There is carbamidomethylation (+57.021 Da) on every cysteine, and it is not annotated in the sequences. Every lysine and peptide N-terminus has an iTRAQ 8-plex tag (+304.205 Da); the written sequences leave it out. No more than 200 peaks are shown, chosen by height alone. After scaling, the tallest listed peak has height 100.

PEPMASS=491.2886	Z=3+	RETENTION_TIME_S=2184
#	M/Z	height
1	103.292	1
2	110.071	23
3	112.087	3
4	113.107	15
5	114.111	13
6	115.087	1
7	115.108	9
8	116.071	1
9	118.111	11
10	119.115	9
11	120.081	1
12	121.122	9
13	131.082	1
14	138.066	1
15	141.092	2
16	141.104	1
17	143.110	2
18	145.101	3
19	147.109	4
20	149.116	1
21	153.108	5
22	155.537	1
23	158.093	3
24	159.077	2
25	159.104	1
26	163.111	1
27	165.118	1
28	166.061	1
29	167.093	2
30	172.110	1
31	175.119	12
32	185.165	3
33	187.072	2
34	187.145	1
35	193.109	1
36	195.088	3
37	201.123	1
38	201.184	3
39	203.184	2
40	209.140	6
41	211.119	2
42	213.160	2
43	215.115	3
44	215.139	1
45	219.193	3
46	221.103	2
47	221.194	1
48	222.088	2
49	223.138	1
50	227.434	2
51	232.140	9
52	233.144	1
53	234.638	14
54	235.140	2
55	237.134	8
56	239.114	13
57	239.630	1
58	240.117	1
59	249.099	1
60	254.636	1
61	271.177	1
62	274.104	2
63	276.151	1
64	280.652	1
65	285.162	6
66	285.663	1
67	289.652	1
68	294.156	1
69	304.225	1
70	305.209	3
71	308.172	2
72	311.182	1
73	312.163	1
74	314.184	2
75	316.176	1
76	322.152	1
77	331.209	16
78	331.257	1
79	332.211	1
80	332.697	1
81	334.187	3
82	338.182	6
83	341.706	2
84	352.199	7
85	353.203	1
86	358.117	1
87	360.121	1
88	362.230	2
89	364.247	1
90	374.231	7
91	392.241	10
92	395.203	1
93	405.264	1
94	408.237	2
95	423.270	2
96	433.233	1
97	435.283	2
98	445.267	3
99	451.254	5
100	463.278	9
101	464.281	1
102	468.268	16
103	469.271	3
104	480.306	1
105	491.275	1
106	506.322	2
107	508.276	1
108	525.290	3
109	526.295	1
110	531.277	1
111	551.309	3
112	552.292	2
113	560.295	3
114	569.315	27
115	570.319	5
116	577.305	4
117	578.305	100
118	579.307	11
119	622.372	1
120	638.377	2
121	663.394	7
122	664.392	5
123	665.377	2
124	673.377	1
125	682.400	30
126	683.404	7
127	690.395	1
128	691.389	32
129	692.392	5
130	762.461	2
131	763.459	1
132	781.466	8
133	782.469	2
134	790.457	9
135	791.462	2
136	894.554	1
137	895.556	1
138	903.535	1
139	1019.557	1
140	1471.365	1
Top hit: SADLVLTHVGR
Est. probability: 99%
Modifications: only the fixed ones | Calculated monoisotopic mass: 1470.8461 Da | Precursor mass error: -1.5 ppm | Matched intensity: 82% | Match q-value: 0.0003 | Order taken from the database: none
Ions assigned: 110.071 = H immonium | 112.087 = R-NH3 immonium | 113.107 = reporter ion | 114.111 = reporter ion | 115.108 = reporter ion | 118.111 = reporter ion | 119.115 = reporter ion | 121.122 = reporter ion | 158.093 = y1-NH3 | 159.077 = internal AD-CO | 175.119 = y1 | 185.165 = internal LV-CO | 187.072 = internal AD | 187.145 = internal LT-CO | 209.140 = internal HV-CO | 211.119 = internal TH-CO | 213.160 = internal LV | 215.115 = y2-NH3 | 215.139 = internal LT | 221.103 = internal TH-H2O | 232.140 = y2 | 233.144 = y2 M+1 | 234.638 = y4++ | 235.140 = y4++ M+1 | 237.134 = internal HV | 239.114 = internal TH | 240.117 = internal TH M+1 | 276.151 = y5-H2O++ | 285.162 = y5++ | 285.663 = y5++ M+1 | 294.156 = internal HVG | 314.184 = y3-NH3 | 331.209 = y3 | 332.211 = y3 M+1 | 332.697 = y6-H2O++ | 334.187 = internal LTH-H2O | 338.182 = internal THV | 341.706 = y6++ | 352.199 = internal LTH | 353.203 = internal LTH M+1 | 364.247 = a1 | 392.241 = b1 | 395.203 = internal THVG | 435.283 = a2 | 445.267 = b2-H2O | 463.278 = b2 | 464.281 = b2 M+1 | 468.268 = y4 | 469.271 = y4 M+1 | 551.309 = y5-H2O | 552.292 = y5-NH3 | 560.295 = b3-H2O | 569.315 = y5 | 570.319 = y5 M+1 | 578.305 = b3 | 579.307 = b3 M+1 | 663.394 = a4 | 664.392 = a4 M+1 | 665.377 = y6-NH3 | 673.377 = b4-H2O | 682.400 = y6 | 683.404 = y6 M+1 | 691.389 = b4 | 692.392 = b4 M+1 | 781.466 = y7 | 782.469 = y7 M+1 | 790.457 = b5 | 791.462 = b5 M+1 | 894.554 = y8 | 895.556 = y8 M+1 | 903.535 = b6

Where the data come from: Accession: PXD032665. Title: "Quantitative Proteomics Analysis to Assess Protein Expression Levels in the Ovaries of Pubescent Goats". The sample was obtained from Capra hircus. The digesting enzyme was trypsin. Instrument of acquisition: Q Exactive HF.